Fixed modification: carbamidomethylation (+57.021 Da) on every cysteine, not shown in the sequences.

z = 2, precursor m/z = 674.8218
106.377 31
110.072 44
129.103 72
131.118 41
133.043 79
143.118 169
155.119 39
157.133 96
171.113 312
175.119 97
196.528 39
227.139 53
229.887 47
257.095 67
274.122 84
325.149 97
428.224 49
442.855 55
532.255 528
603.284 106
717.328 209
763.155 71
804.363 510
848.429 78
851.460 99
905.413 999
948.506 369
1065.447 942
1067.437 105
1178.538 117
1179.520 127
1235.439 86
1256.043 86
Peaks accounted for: y(1) +R = 175.119; y(4) +PME = 532.255; y(5) +A = 603.284; y(6) +N = 717.328; y(7) +S = 804.363; y(8) +T = 905.413; y(9) +C = 1065.447; y(10) +I = 1178.538; b(2) +VA = 171.113; a(2) = 143.118; IC internal = 274.122; immonium C(cam) = 133.043
Proposed sequence: VAICTSNAPMER (confident)
Modifications: only the fixed ones
Elemental formula: C54H93N17O19S2
Intensity explained: 70%
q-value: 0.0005
Observed mass: 1347.629 Da
Order not shown by the fragments: V1-A2, P9-E11

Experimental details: Sample from Drosophila melanogaster. Experimental condition: strain: w1118; material: sperm from seminal vesicles; time: 7 days old; medium: cornmeal medium. The peptides result from digestion with trypsin. Instrument for these spectra: Q Exactive.